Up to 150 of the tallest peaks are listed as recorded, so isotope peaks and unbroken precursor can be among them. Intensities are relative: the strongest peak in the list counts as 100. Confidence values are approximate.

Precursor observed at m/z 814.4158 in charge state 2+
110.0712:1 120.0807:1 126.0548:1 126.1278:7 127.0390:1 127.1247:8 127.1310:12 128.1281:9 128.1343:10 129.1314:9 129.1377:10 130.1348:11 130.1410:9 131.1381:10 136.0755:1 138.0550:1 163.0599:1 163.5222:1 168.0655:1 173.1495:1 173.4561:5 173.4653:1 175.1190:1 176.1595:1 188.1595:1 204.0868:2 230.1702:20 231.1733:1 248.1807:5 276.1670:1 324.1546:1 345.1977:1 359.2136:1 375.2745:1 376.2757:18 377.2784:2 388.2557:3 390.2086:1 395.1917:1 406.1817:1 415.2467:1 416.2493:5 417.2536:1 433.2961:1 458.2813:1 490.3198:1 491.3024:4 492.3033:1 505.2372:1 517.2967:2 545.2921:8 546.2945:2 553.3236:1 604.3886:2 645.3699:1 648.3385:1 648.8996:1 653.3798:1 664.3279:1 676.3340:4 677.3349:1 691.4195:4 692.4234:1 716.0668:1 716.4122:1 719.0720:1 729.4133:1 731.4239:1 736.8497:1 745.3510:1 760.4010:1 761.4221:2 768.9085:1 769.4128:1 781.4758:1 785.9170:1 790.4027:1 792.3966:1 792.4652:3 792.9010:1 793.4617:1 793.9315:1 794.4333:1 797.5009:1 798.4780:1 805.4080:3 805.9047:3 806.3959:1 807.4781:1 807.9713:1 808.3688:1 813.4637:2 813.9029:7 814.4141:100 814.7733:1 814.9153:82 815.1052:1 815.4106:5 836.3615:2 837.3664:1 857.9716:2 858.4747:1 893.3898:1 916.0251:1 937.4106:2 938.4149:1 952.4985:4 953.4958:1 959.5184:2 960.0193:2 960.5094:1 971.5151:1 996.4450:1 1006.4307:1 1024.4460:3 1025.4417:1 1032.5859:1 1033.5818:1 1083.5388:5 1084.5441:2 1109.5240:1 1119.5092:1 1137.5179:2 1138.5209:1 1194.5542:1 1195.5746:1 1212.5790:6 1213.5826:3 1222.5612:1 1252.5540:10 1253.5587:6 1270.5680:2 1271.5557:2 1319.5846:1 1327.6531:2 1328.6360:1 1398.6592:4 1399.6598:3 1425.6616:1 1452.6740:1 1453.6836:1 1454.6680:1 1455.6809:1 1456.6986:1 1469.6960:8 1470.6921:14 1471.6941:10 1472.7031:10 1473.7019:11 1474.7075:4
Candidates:
1) (tmt)-WEMC(cam)TSIDK(tmt) (confidence 0.99)
Modifications: a TMT 6/10/11-plex tag on the N-terminus, carbamidomethylation on C4 and a TMT 6/10/11-plex tag on K9
Elemental formula: C65[13C]8H116N14[15N]2O21S2
Calculated mass: 1626.8151 Da
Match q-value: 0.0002
Protein match: Tissue alpha-L-fucosidase (FUCA1, P04066)
Species: Homo sapiens
Precursor neutral mass: 1626.817 Da
Order not fixed by the main ion series: none
Peak annotations: 126.1278 -> tag reporter, 127.1247 -> tag reporter, 127.1310 -> tag reporter, 128.1281 -> tag reporter, 128.1343 -> tag reporter, 129.1314 -> tag reporter, 129.1377 -> tag reporter, 130.1348 -> tag reporter, 130.1410 -> tag reporter, 131.1381 -> tag reporter, 230.1702 -> intact tag, 231.1733 -> intact tag 13C, 376.2757 -> y1, 377.2784 -> y1 13C, 388.2557 -> a1, 416.2493 -> b1, 417.2536 -> b1 13C, 491.3024 -> y2, 492.3033 -> y2 13C, 517.2967 -> a2, 545.2921 -> b2, 546.2945 -> b2 13C, 604.3886 -> y3, 648.3385 -> a3, 676.3340 -> b3, 677.3349 -> b3 13C, 691.4195 -> y4, 692.4234 -> y4 13C, 792.4652 -> y5, 793.4617 -> y5 13C, 805.4080 -> precursor-H2O^2, 805.9047 -> precursor-H2O^2 13C, 808.3688 -> a4, 814.4141 -> precursor^2, 814.9153 -> precursor^2 13C, 815.4106 -> precursor^2 13C2, 836.3615 -> b4, 837.3664 -> b4 13C, 937.4106 -> b5, 938.4149 -> b5 13C, 952.4985 -> y6, 953.4958 -> y6 13C, 996.4450 -> a6, 1006.4307 -> b6-H2O, 1024.4460 -> b6, 1025.4417 -> b6 13C, 1083.5388 -> y7, 1084.5441 -> y7 13C, 1119.5092 -> b7-H2O, 1137.5179 -> b7, 1138.5209 -> b7 13C, 1212.5790 -> y8, 1213.5826 -> y8 13C, 1252.5540 -> b8, 1253.5587 -> b8 13C

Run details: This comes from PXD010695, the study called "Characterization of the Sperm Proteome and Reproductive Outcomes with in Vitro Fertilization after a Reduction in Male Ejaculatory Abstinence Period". In terms of species, the sample is from Homo sapiens. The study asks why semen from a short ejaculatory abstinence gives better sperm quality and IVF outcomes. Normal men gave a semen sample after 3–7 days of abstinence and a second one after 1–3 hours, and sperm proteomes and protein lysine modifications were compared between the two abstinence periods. Experimental condition: material: sperm from semen; clinical group: normal. Peptides were generated by digestion with trypsin. These are HCD spectra acquired on Orbitrap Fusion.